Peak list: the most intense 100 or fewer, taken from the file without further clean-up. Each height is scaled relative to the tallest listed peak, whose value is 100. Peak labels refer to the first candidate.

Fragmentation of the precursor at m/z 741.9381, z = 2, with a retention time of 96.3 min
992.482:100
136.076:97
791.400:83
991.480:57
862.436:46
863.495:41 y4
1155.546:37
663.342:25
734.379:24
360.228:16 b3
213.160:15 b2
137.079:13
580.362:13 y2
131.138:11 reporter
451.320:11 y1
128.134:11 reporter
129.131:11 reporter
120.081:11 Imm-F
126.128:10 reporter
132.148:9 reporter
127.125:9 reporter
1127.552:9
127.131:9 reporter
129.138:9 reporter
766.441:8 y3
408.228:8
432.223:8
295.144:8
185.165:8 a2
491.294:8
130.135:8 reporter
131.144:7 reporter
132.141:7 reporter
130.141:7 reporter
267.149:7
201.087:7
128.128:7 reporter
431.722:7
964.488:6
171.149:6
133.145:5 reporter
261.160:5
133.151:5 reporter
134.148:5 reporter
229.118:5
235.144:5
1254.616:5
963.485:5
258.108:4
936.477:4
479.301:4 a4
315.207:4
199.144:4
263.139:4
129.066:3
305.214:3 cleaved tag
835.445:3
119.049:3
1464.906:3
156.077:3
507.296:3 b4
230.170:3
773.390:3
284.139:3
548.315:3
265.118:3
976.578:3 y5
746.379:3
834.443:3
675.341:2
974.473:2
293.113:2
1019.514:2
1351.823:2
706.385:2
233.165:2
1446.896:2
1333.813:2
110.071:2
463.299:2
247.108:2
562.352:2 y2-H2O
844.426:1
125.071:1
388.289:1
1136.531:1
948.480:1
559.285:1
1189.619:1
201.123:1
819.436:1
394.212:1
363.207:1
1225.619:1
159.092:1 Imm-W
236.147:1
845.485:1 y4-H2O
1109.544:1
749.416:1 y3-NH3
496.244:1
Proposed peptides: {"VIFFLPWEK[+304.2071]": 0.99}
Modifications: a TMTpro tag on K9; Mass error: +0.6 ppm; Cleavages seen: 7 of 8; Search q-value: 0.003; Organism: Rattus norvegicus; Order taken from the database: V1-I2

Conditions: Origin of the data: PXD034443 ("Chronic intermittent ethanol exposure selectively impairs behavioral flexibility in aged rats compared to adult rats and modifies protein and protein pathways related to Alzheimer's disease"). Sample species: Rattus norvegicus. Recorded for this sample: material: hippocampus; time: young adult (8 weeks old at start); tmt mix: ethanol gavage and water gavage rats; fraction: 24. Proteins were digested with trypsin. Instrument = Q Exactive HF.